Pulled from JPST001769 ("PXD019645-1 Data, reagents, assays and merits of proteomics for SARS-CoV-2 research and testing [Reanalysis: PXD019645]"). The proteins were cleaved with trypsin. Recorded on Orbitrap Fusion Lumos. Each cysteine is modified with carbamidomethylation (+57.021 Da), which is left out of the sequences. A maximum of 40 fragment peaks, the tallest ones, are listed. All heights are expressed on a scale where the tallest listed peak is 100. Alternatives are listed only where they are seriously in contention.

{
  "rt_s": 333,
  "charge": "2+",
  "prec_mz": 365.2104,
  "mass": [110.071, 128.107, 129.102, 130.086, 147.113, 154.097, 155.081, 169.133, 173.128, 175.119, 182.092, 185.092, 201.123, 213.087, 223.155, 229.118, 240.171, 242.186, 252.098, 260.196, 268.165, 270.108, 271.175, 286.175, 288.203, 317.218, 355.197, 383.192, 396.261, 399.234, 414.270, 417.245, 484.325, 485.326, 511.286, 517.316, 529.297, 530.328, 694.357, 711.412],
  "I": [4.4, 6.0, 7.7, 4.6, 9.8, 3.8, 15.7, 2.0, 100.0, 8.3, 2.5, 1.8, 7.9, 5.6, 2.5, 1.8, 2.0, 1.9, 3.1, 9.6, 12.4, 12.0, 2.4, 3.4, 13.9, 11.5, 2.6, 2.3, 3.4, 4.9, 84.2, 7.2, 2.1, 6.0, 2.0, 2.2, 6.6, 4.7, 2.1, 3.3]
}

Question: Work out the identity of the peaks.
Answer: 147.113 is y1+, 260.196 is y2+, 317.218 is y3+, 414.270 is y4+, 529.297 is y5+, 201.123 is b2+, 129.102 is y1-H2O+, 130.086 is y1-NH3+, 242.186 is y2-H2O+, 396.261 is y4-H2O+, 511.286 is y5-H2O+, 173.128 is a2+, 155.081 is int PG, 185.092 is int DP-CO, 213.087 is int DP, 229.118 is int LD, 268.165 is int PGL, 270.108 is int DPG, 383.192 is int LDPG

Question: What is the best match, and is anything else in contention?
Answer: SLDPGLK (0.85) / SIDPGLK (0.15)

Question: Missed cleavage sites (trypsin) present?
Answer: Zero missed sites.